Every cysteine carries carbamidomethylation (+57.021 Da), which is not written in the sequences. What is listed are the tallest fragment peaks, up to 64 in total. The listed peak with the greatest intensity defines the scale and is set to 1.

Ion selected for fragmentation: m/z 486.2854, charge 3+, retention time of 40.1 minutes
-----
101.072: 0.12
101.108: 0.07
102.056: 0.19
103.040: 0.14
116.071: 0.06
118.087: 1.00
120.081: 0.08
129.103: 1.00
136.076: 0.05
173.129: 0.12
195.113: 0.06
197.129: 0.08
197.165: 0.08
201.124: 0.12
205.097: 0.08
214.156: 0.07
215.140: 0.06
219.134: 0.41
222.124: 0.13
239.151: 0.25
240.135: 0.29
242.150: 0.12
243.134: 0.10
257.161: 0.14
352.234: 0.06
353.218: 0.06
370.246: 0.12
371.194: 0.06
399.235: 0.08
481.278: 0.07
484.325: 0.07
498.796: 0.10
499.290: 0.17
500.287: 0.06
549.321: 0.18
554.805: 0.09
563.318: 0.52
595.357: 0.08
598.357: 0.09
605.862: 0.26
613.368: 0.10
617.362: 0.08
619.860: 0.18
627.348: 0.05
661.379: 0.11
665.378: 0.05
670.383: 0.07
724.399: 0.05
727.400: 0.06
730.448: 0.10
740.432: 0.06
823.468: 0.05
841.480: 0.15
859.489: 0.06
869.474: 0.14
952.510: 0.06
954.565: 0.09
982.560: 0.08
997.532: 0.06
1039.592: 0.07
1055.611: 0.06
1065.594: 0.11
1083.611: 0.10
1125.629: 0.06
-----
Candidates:
#1 KQLEVEIREITV, very high
Modified residues: none; Monoisotopic mass: 1455.8297 Da; Intensity explained: 60%; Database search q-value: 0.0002; Precursor neutral mass: 1455.834 Da
Ion assignments:
-----
101.072: 0.12 (immonium Q)
101.108: 0.07 (a1)
102.056: 0.19 (immonium E)
103.040: 0.14 (n/a)
116.071: 0.06 (n/a)
118.087: 1.00 (y1)
120.081: 0.08 (n/a)
129.103: 1.00 (n/a)
136.076: 0.05 (n/a)
173.129: 0.12 (n/a)
195.113: 0.06 (n/a)
197.129: 0.08 (int. IT-H2O)
197.165: 0.08 (n/a)
201.124: 0.12 (y2-H2O)
205.097: 0.08 (n/a)
214.156: 0.07 (int. QL-CO)
215.140: 0.06 (int. IT)
219.134: 0.41 (y2)
222.124: 0.13 (n/a)
239.151: 0.25 (b2-H2O)
240.135: 0.29 (b2-NH3)
242.150: 0.12 (int. QL)
243.134: 0.10 (int. LE)
257.161: 0.14 (b2)
352.234: 0.06 (b3-H2O)
353.218: 0.06 (b3-NH3)
370.246: 0.12 (b3)
371.194: 0.06 (int. QLE)
399.235: 0.08 (int. EIR)
481.278: 0.07 (b4-H2O)
484.325: 0.07 (n/a)
498.796: 0.10 (b8^2)
499.290: 0.17 (b4)
500.287: 0.06 (int. REIT)
549.321: 0.18 (n/a)
554.805: 0.09 (b9-NH3^2)
563.318: 0.52 (b9^2)
595.357: 0.08 (n/a)
598.357: 0.09 (b5)
605.862: 0.26 (n/a)
613.368: 0.10 (n/a)
617.362: 0.08 (y5)
619.860: 0.18 (b10^2)
627.348: 0.05 (n/a)
661.379: 0.11 (b11-H2O^2)
665.378: 0.05 (n/a)
670.383: 0.07 (b11^2)
724.399: 0.05 (n/a)
727.400: 0.06 (b6)
730.448: 0.10 (y6)
740.432: 0.06 (n/a)
823.468: 0.05 (n/a)
841.480: 0.15 (y7-H2O)
859.489: 0.06 (y7)
869.474: 0.14 (n/a)
952.510: 0.06 (n/a)
954.565: 0.09 (n/a)
982.560: 0.08 (n/a)
997.532: 0.06 (n/a)
1039.592: 0.07 (n/a)
1055.611: 0.06 (n/a)
1065.594: 0.11 (n/a)
1083.611: 0.10 (n/a)
1125.629: 0.06 (b9)
-----

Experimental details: This one is from Macrostomum lignano. Conditions of this sample: strain: DV1; material: tail tissue; extract: deglycosylated. Proteins were subjected to digestion with Lys-N. Acquisition: HCD on Q Exactive.